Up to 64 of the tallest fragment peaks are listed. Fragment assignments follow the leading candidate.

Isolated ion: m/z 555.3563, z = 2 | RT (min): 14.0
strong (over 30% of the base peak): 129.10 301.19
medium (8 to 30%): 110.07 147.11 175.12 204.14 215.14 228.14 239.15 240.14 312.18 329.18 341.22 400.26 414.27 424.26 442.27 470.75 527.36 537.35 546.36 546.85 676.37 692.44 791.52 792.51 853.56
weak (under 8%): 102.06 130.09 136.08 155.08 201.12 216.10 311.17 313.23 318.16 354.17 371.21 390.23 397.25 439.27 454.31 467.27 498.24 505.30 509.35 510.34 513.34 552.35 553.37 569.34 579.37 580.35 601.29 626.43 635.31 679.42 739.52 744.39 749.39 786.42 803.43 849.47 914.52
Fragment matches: y1-H2O at 129.10, y1-NH3 at 130.09, y1 at 147.11, int(PG) at 155.08, y2 at 204.14, int(NI) at 228.14, b2-H2O at 239.15, b2-NH3 at 240.14, y3 at 301.19, int(NIL) at 341.22, b3-NH3 at 354.17, b3 at 371.21, y4 at 400.26, int(NILI) at 454.31, b4-NH3 at 467.27, y5 at 513.34, parent-H2O 2+ at 546.36, parent-NH3 2+ at 546.85, b5-H2O at 579.37, b5-NH3 at 580.35, y6 at 626.43, b6-H2O at 692.44, y7 at 739.52, b7-H2O at 791.52, b7-NH3 at 792.51, y8 at 853.56
Likeliest peptide: QKNILIVPGK
Probability correct: 0.99
Molecular formula: C51H92N14O13
Monoisotopic mass: 1108.6968 Da
Error: +1.1 ppm
Intensity explained: 56%
Protein match: Aminotransferase (DEACI_0575, A0A8S0WNT7)
Protein's organism: Acididesulfobacillus acetoxydans

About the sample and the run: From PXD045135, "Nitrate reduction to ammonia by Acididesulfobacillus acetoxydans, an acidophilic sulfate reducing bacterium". The sample comes from Acididesulfobacillus acetoxydans. Peptides were generated by digestion with trypsin. Measured on Orbitrap Exploris 480 (HCD).